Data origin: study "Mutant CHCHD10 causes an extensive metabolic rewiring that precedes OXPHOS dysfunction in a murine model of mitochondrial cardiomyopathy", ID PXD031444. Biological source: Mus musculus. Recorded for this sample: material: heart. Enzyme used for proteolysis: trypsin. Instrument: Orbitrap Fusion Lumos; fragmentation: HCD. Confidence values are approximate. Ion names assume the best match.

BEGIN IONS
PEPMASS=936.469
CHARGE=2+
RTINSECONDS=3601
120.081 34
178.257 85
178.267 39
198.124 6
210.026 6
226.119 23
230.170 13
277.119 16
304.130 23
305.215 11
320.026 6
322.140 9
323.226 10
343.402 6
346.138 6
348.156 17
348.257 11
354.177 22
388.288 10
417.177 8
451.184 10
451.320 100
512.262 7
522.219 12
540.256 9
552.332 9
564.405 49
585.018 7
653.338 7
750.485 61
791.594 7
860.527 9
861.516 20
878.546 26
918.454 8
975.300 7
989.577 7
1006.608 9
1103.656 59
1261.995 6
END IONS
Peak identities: 120.081 (imm. F), 198.124 (int(PQ-CO)), 226.119 (int(PQ)), 277.119 (int(FE)), 304.130 (b3-H2O), 305.215 (intact tag), 322.140 (b3), 348.156 (int(FEA)), 354.177 (int(PQQ)), 451.184 (b4), 451.320 (y1), 522.219 (b5), 540.256 (int(PQQW)), 552.332 (y6++), 564.405 (y2), 653.338 (int(PQQWI)), 750.485 (y3), 861.516 (y4-NH3), 878.546 (y4), 989.577 (y5-NH3), 1006.608 (y5), 1103.656 (y6)
Best match: SSFEASC[Carbamidomethyl]PQQWIK[TMTpro], probability 0.99
Chemical formula: C77[13C]7H127N19[15N]2O25S; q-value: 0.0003; Source protein: Cytochrome c oxidase assembly factor 6 homolog (Coa6, Q8BGD8); Position in protein: 38-50; Protein's organism: Mus musculus; Order taken from the database: S1-F3, S6-C7